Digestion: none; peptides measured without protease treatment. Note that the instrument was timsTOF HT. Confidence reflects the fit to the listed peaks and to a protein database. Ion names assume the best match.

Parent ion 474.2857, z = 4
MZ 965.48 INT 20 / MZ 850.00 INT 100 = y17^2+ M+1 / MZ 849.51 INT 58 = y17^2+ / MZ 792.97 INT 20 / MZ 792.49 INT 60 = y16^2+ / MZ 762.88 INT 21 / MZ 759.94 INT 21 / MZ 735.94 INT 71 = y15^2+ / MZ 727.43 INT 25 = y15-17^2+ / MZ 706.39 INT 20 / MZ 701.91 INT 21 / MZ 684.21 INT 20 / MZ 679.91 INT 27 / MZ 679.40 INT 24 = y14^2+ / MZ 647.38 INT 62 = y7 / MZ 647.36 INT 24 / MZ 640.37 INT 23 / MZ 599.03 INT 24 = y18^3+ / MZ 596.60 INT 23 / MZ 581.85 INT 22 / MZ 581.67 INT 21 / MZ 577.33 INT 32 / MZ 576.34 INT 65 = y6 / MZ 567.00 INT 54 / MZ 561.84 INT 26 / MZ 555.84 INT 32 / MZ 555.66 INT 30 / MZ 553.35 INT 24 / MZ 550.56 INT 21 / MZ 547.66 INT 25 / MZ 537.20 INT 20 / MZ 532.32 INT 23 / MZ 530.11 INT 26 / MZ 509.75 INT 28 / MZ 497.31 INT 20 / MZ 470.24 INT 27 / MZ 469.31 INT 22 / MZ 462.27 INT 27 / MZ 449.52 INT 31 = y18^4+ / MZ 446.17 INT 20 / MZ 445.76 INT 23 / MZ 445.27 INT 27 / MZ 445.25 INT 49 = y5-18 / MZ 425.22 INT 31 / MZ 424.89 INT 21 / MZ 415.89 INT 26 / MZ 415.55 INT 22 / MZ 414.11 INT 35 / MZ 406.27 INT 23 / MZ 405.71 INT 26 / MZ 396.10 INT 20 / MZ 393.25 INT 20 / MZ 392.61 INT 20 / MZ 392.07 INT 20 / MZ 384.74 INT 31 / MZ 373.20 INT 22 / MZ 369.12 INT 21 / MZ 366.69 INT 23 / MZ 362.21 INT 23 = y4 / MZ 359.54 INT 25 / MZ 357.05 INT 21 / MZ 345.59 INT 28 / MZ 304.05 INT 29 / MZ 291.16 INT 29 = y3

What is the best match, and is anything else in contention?
VPNILARAGNLKAITAGSK
Match probability: 0.99
Other candidates: none